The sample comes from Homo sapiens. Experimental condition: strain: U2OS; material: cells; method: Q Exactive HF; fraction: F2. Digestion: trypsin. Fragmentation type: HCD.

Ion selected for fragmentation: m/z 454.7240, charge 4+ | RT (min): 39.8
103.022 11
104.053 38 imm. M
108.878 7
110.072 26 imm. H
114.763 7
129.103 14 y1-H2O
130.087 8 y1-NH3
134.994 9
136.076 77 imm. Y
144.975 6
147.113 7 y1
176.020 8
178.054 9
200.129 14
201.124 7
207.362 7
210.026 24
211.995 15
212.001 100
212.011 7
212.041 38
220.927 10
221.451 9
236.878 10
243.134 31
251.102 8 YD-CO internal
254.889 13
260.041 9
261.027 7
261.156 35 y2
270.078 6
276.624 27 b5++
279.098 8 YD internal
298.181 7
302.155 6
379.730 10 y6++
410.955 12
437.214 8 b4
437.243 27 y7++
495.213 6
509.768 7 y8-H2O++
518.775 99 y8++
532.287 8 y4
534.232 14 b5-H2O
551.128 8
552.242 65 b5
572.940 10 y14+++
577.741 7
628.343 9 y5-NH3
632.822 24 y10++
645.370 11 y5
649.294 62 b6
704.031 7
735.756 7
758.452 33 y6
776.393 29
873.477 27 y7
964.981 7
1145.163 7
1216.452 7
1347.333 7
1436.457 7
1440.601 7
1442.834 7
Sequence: VAHEDPMYDIIRDNK (confidence 99%)
Modifications: none
Molecular formula: C78H122N22O26S
Calculated mass: 1814.8621 Da
Error: +2.6 ppm
Share of listed intensity explained: 57%
Bond coverage: 11 of 14
Protein: Retinitis pigmentosa 9 protein (RP9, Q8TA86)
Species: Homo sapiens
Observed mass: 1814.867 Da